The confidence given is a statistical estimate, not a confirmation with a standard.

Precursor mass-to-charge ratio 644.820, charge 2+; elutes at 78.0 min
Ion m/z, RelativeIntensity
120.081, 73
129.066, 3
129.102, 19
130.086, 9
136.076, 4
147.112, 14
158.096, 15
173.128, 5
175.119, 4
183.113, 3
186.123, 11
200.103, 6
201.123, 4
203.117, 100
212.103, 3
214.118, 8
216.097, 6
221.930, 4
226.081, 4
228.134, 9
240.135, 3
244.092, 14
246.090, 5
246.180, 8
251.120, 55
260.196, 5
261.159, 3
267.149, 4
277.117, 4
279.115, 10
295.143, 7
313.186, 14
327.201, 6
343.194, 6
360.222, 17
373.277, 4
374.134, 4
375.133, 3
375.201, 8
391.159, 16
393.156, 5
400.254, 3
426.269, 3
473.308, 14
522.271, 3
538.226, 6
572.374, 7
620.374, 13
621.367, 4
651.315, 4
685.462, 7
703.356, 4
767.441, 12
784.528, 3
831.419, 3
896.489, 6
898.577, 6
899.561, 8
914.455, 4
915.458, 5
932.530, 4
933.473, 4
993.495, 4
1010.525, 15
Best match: FMNEFFLNVK
Conf.: firm, 99%
Monoisotopic mass: 1287.6322 Da; Bond coverage: 8 of 9; Source protein: Cysteine--tRNA ligase, cytoplasmic (Cars1, Q9ER72); Organism: Mus musculus; Order not fixed by the main ion series: F1-M2
Fragment ions: 147.112: y1; 246.180: y2; 360.222: y3; 473.308: y4; 620.374: y5; 767.441: y6; 896.489: y7; 1010.525: y8; 279.115: b2; 393.156: b3; 129.102: y1-18; 130.086: y1-17; 343.194: y3-17; 993.495: y8-17; 251.120: a2; 186.123: int NV-28; 214.118: int NV; 216.097: int NE-28; 226.081: int NE-18; 228.134: int LN; 244.092: int NE; 246.090: int MN; 261.159: int FL; 267.149: int FF-28; 277.117: int EF; 295.143: int FF; 327.201: int LNV; 375.133: int MNE; 375.201: int FLN; 391.159: int NEF; 522.271: int FFLN; 538.226: int NEFF; 120.081: F immonium

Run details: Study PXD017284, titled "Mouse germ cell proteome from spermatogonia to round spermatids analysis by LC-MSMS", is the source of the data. Species: Mus musculus. Experimental condition: material: male germ cells; fraction: fraction 5. Proteolysis: trypsin. Which instrument and fragmentation? Q Exactive HF and HCD.